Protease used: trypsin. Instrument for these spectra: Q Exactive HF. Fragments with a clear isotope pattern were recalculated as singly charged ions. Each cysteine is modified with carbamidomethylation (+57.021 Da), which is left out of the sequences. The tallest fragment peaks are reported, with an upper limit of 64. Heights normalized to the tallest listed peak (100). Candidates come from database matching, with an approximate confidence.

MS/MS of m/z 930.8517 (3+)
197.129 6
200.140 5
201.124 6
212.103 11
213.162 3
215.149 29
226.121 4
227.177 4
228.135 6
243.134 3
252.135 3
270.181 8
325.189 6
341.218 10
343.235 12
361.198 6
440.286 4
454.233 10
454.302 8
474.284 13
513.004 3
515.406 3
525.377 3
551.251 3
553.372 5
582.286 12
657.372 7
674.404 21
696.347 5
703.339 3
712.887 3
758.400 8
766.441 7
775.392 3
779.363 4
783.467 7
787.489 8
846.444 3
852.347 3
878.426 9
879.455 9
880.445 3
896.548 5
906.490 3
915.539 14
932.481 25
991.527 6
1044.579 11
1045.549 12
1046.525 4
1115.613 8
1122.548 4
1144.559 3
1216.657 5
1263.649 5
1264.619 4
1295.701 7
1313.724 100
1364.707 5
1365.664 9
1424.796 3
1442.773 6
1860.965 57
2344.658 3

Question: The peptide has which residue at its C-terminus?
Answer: That is arginine (R).

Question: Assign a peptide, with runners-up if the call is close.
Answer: LLNLVTELPNLEQPTAEQITVLWR
Match confidence: 99%

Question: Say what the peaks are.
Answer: 1313.724 (y11); 674.404 (y5); 915.539 (y7); 474.284 (y3); 582.286 (PNLEQ internal); 1044.579 (y8); 212.103 (PN internal); 454.233 (ELPN internal); 341.218 (b3); 1115.613 (y9); 787.489 (y6); 454.302 (b4); 657.372 (y11^2); 1295.701 (y11-H2O); 766.441 (b7-NH3); 783.467 (b7); 201.124 (VT internal); 361.198 (y2); 228.135 (LN internal); 325.189 (LPN internal); 896.548 (b8); 200.140 (LN-CO internal); 553.372 (b5); 1216.657 (y10); 226.121 (QP internal); 227.177 (b2); 440.286 (LNLV internal); 712.887 (y12-NH3^2); 213.162 (LV internal); 525.377 (a5); 243.134 (EL internal)

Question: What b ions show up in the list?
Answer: b2, b3, b4, b5, b7 and b8.

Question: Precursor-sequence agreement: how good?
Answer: m/z (calc) = 930.8515; error = +0.2 ppm.